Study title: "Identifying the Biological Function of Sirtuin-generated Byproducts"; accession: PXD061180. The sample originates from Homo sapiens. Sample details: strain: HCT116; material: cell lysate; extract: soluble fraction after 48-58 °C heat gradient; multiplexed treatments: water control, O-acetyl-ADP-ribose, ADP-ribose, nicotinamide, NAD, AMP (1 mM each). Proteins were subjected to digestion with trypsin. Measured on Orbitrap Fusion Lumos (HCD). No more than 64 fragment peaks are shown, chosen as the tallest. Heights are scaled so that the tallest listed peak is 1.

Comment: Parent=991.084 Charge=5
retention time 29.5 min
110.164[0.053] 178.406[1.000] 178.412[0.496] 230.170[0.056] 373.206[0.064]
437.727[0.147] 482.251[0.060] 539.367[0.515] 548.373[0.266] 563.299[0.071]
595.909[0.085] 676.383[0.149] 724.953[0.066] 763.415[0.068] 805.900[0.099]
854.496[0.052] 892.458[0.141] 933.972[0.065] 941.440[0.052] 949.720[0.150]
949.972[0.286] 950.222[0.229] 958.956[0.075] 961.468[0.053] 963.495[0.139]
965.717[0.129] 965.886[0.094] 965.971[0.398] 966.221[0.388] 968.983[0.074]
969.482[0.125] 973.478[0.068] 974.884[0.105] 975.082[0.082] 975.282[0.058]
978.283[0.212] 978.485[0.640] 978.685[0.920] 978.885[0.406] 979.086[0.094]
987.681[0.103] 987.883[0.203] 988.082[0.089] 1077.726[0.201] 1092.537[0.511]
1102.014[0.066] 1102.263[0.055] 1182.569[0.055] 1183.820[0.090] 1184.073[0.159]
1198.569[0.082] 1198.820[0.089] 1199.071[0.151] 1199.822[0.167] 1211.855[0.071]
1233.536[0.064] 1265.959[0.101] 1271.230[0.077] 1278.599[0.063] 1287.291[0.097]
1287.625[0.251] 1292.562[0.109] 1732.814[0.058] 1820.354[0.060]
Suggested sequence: (tmtpro)-EEISEAEPGGGSLGDGRPPEESAHEM(ox)M(ox)EEEEEIPK(tmtpro)PK(tmtpro) (prob. 90%)
Elemental formula: C190[13C]21H335N47[15N]6O78S2
Calculated mass: 4950.3845 Da
Intensity explained: 48%
Cleavages seen: 14 of 36
Protein: Eukaryotic peptide chain release factor GTP-binding subunit ERF3A (GSPT1, P15170)
Location: 25-61
Observed mass: 4950.384 Da
Annotation:
110.164[0.053][?] 178.406[1.000][?] 178.412[0.496][?] 230.170[0.056][?] 373.206[0.064][?]
437.727[0.147][?] 482.251[0.060][?] 539.367[0.515][y4++] 548.373[0.266][y2] 563.299[0.071][b2]
595.909[0.085][y5++] 676.383[0.149][b3] 724.953[0.066][y7++] 763.415[0.068][b4] 805.900[0.099][?]
854.496[0.052][?] 892.458[0.141][b5] 933.972[0.065][?] 941.440[0.052][b25+++] 949.720[0.150][?]
949.972[0.286][?] 950.222[0.229][?] 958.956[0.075][?] 961.468[0.053][?] 963.495[0.139][b6]
965.717[0.129][?] 965.886[0.094][?] 965.971[0.398][?] 966.221[0.388][?] 968.983[0.074][?]
969.482[0.125][?] 973.478[0.068][b17++] 974.884[0.105][?] 975.082[0.082][?] 975.282[0.058][?]
978.283[0.212][prec-CH4SO^5] 978.485[0.640][prec-CH4SO^5 isotope] 978.685[0.920][prec-CH4SO^5 2nd isotope] 978.885[0.406][prec-CH4SO^5 3rd isotope] 979.086[0.094][?]
987.681[0.103][prec-NH3^5] 987.883[0.203][prec-NH3^5 isotope] 988.082[0.089][prec-NH3^5 2nd isotope] 1077.726[0.201][y4] 1092.537[0.511][b7]
1102.014[0.066][?] 1102.263[0.055][?] 1182.569[0.055][?] 1183.820[0.090][?] 1184.073[0.159][?]
1198.569[0.082][?] 1198.820[0.089][?] 1199.071[0.151][?] 1199.822[0.167][?] 1211.855[0.071][?]
1233.536[0.064][?] 1265.959[0.101][?] 1271.230[0.077][?] 1278.599[0.063][b23++] 1287.291[0.097][y30+++]
1287.625[0.251][y30+++ isotope] 1292.562[0.109][?] 1732.814[0.058][b15] 1820.354[0.060][?]